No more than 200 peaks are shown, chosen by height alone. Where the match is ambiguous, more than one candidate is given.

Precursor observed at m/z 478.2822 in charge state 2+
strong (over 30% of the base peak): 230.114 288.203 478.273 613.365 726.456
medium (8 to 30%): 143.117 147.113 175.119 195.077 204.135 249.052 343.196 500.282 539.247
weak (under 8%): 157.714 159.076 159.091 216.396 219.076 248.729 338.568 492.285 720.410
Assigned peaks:
175.119	y1
230.114	b2
288.203	y2
343.196	b3
500.282	y4
613.365	y5
726.456	y6
Candidate sequences:
1. TQILPDLR - 0.99
Modifications: none; Share of listed intensity explained: 66%; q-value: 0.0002; Protein's organism: Caenorhabditis elegans; Order not shown by the fragments: T1-Q2, P5-D6

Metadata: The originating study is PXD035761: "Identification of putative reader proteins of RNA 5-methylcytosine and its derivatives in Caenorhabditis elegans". Origin (species): Caenorhabditis elegans. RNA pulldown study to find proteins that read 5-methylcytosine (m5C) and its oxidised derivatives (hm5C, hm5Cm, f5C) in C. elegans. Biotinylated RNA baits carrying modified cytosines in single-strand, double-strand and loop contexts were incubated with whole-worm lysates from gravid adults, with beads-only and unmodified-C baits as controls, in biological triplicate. The sample: material: whole worm lysate, RNA bait pulldown; time: gravid adult; medium: NGM plates with E. coli HB101. Enzyme: trypsin. Spectra were acquired on Q Exactive. Fragments with a clear isotope pattern were recalculated as singly charged ions.